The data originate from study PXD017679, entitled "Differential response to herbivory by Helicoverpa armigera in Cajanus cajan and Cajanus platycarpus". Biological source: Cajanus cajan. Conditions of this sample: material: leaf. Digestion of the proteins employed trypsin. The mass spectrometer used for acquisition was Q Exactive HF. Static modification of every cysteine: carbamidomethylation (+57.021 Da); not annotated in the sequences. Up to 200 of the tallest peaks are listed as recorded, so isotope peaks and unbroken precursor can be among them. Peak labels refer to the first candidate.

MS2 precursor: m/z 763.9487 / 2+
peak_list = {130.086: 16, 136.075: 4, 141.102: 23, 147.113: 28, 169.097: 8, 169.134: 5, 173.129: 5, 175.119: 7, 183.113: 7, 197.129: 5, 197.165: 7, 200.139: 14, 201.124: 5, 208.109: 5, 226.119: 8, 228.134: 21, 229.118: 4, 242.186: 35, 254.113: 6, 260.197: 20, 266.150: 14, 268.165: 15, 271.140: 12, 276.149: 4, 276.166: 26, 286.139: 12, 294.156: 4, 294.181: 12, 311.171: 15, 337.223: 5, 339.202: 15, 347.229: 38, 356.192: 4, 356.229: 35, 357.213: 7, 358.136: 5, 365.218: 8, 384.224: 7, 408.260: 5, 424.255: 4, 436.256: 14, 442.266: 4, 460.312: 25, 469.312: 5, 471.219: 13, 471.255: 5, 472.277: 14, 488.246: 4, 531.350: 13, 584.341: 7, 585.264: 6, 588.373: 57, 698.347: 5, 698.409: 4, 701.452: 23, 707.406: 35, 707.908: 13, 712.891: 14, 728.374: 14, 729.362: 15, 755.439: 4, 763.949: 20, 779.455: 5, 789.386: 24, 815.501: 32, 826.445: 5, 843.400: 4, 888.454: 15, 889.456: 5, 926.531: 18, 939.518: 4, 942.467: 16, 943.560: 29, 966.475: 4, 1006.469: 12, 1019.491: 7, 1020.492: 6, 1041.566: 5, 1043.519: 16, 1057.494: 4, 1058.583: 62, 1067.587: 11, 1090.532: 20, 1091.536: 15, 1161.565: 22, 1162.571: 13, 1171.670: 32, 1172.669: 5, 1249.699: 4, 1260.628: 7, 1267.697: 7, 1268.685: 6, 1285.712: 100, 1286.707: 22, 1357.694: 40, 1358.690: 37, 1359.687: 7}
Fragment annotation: 147.113 -> y1, 260.197 -> y2, 347.229 -> y3, 460.312 -> y4, 531.350 -> y5, 588.373 -> y6, 701.452 -> y7, 815.501 -> y8, 943.560 -> y9, 472.277 -> y9²⁺, 1058.583 -> y10, 1171.670 -> y11, 1285.712 -> y12, 707.406 -> y13²⁺, 242.186 -> b2, 356.229 -> b3, 469.312 -> b4, 584.341 -> b5, 826.445 -> b7, 939.518 -> b8, 1067.587 -> b10, 1267.697 -> b12, 130.086 -> y1-NH3, 926.531 -> y9-NH3, 1041.566 -> y10-NH3, 1268.685 -> y12-NH3, 698.409 -> y13-H2O²⁺, 339.202 -> b3-NH3, 1249.699 -> b12-H2O, 755.439 -> prec-NH3²⁺, 763.949 -> prec²⁺, 173.129 -> internal LS-CO, 183.113 -> internal LS-H2O, 200.139 -> internal NL-CO, 201.124 -> internal LS, 228.134 -> internal NL, 229.118 -> internal LD, 356.192 -> internal QNI, 358.136 -> internal DQN, 471.219 -> internal NLDQ, 471.255 -> internal KNLD, 707.908 -> y13²⁺+i, 1172.669 -> y11+i, 1286.707 -> y12+i
Proposed peptide: IKNLDQNIGALSLK
Certainty: 99%
Other contenders: -
Mods: none | Elemental formula: C67H119N19O21 | Monoisotopic mass: 1525.8828 Da | Share of listed intensity explained: 59% | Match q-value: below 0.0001 | Protein match: Auxin-induced protein PCNT115 family (KK1_011054, A0A151TXN4) | Location: 231-244 | Taxon: Cajanus cajan | Measured neutral mass: 1525.883 Da